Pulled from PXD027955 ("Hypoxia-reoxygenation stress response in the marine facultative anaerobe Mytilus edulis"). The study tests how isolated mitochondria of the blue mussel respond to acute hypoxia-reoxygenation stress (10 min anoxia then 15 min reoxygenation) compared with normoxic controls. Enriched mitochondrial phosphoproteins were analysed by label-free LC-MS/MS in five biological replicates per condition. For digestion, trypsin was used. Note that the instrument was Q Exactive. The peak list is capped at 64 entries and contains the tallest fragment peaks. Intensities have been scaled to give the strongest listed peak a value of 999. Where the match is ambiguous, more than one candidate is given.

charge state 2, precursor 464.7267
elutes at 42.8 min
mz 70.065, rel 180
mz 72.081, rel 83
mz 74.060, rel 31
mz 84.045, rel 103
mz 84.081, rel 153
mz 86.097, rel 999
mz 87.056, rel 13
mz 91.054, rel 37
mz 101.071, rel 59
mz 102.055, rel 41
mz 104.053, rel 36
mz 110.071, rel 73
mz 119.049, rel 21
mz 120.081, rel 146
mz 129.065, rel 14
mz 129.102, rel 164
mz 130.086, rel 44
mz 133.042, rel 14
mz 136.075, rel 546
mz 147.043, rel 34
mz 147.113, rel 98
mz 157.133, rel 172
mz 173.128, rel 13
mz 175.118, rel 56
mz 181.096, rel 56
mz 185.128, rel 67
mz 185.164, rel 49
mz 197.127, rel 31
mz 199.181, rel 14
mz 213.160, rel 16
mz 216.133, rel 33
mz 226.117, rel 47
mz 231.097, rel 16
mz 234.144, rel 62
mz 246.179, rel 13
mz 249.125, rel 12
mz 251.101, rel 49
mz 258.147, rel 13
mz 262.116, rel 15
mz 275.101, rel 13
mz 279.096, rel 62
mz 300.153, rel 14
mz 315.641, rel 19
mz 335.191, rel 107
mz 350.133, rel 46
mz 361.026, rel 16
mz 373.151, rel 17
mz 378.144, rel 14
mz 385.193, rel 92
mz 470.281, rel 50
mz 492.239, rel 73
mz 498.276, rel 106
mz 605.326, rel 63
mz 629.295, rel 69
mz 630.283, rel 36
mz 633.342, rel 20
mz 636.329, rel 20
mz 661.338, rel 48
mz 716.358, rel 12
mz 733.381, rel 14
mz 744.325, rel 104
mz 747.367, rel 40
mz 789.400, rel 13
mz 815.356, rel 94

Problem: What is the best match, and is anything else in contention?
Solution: {"LADYMTSK": "secure, 99%"}

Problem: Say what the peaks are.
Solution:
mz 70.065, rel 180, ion n/a
mz 72.081, rel 83, ion n/a
mz 74.060, rel 31, ion imm. T
mz 84.045, rel 103, ion n/a
mz 84.081, rel 153, ion imm. K-NH3
mz 86.097, rel 999, ion imm. L/I
mz 87.056, rel 13, ion n/a
mz 91.054, rel 37, ion n/a
mz 101.071, rel 59, ion n/a
mz 102.055, rel 41, ion n/a
mz 104.053, rel 36, ion imm. M
mz 110.071, rel 73, ion n/a
mz 119.049, rel 21, ion n/a
mz 120.081, rel 146, ion n/a
mz 129.065, rel 14, ion n/a
mz 129.102, rel 164, ion y1-H2O
mz 130.086, rel 44, ion y1-NH3
mz 133.042, rel 14, ion n/a
mz 136.075, rel 546, ion imm. Y
mz 147.043, rel 34, ion n/a
mz 147.113, rel 98, ion y1
mz 157.133, rel 172, ion a2
mz 173.128, rel 13, ion n/a
mz 175.118, rel 56, ion n/a
mz 181.096, rel 56, ion n/a
mz 185.128, rel 67, ion b2
mz 185.164, rel 49, ion n/a
mz 197.127, rel 31, ion n/a
mz 199.181, rel 14, ion n/a
mz 213.160, rel 16, ion n/a
mz 216.133, rel 33, ion y2-H2O
mz 226.117, rel 47, ion n/a
mz 231.097, rel 16, ion n/a
mz 234.144, rel 62, ion y2
mz 246.179, rel 13, ion n/a
mz 249.125, rel 12, ion n/a
mz 251.101, rel 49, ion int. DY-CO
mz 258.147, rel 13, ion n/a
mz 262.116, rel 15, ion n/a
mz 275.101, rel 13, ion n/a
mz 279.096, rel 62, ion int. DY
mz 300.153, rel 14, ion b3
mz 315.641, rel 19, ion n/a
mz 335.191, rel 107, ion y3
mz 350.133, rel 46, ion int. ADY
mz 361.026, rel 16, ion n/a
mz 373.151, rel 17, ion n/a
mz 378.144, rel 14, ion n/a
mz 385.193, rel 92, ion n/a
mz 470.281, rel 50, ion n/a
mz 492.239, rel 73, ion n/a
mz 498.276, rel 106, ion n/a
mz 605.326, rel 63, ion n/a
mz 629.295, rel 69, ion y5
mz 630.283, rel 36, ion n/a
mz 633.342, rel 20, ion n/a
mz 636.329, rel 20, ion n/a
mz 661.338, rel 48, ion n/a
mz 716.358, rel 12, ion n/a
mz 733.381, rel 14, ion n/a
mz 744.325, rel 104, ion y6
mz 747.367, rel 40, ion n/a
mz 789.400, rel 13, ion n/a
mz 815.356, rel 94, ion y7

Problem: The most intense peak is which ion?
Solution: The ion imm. L/I accounts for m/z 86.097: the immonium ion of leucine or isoleucine.